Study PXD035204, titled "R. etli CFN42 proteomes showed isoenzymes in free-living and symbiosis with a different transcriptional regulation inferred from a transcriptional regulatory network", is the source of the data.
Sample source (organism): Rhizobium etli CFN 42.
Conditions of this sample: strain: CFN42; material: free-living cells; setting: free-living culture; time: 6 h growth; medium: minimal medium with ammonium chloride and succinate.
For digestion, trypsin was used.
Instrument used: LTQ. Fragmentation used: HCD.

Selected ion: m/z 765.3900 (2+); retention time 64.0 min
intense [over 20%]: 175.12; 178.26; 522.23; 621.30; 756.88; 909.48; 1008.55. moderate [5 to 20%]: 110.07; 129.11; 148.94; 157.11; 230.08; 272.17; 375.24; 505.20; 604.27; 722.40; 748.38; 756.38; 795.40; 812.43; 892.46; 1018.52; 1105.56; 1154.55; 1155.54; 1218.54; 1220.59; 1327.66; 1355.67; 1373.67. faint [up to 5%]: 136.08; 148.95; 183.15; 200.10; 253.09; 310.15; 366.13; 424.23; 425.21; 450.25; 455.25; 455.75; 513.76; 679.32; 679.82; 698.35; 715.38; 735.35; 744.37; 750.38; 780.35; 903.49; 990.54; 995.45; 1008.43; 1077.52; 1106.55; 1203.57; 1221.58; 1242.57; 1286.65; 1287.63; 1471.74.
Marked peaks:
y1: 175.12
y3: 375.24
y7: 715.38
y8: 812.43
y9: 909.48
y9^2: 455.25
y10: 1008.55
y12: 1286.65
y13: 1373.67
b4: 522.23
b5: 621.30
b10^2: 513.76
b11: 1155.54
b12: 1242.57
b13: 1355.67
y1-H2O: 157.11
y7-NH3: 698.35
y8-NH3: 795.40
y9-NH3: 892.46
y10-H2O: 990.54
y11-H2O: 1105.56
y11-NH3: 1106.55
b4-NH3: 505.20
b5-NH3: 604.27
a13: 1327.66
prec-H2O^2: 756.38
prec-NH3^2: 756.88
internal SYD: 366.13
Y immonium: 136.08
ID: RSYDVPPPGGESLR, 99%
Elemental formula: C66H104N20O22 | Calculated monoisotopic mass: 1528.7634 Da | Bonds covered: 10 of 13 | Observed mass: 1528.765 Da | Order not fixed by the main ion series: Y3-D4, P8-G10